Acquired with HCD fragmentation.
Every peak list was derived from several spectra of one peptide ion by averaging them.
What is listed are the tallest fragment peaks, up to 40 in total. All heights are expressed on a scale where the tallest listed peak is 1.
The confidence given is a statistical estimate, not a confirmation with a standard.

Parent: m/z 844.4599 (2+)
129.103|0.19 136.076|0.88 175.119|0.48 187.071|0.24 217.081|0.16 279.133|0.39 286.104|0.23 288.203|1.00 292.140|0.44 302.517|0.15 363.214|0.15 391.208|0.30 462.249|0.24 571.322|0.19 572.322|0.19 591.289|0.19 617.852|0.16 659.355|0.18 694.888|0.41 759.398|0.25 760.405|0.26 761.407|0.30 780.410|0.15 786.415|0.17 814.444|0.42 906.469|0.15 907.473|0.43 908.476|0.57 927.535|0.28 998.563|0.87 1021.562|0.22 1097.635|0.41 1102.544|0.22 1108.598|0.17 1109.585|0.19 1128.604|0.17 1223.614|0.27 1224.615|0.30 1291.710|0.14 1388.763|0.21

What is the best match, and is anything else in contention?
DALPGHVAISNPLDLR, probability 0.99

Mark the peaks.
288.203 y2
998.563 y9
175.119 y1
292.140 internal-PGH
814.444 y7
1097.635 y10
694.888 y13²⁺
391.208 internal-PGHV
927.535 y8
187.071 b2
462.249 internal-PGHVA
1388.763 y13
591.289 b6
617.852 y11²⁺
1291.710 y12

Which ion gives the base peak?
m/z 288.203 is assigned as y2, that is, the last 2 residues (LR), charge 1+.

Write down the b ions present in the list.
b2 and b6.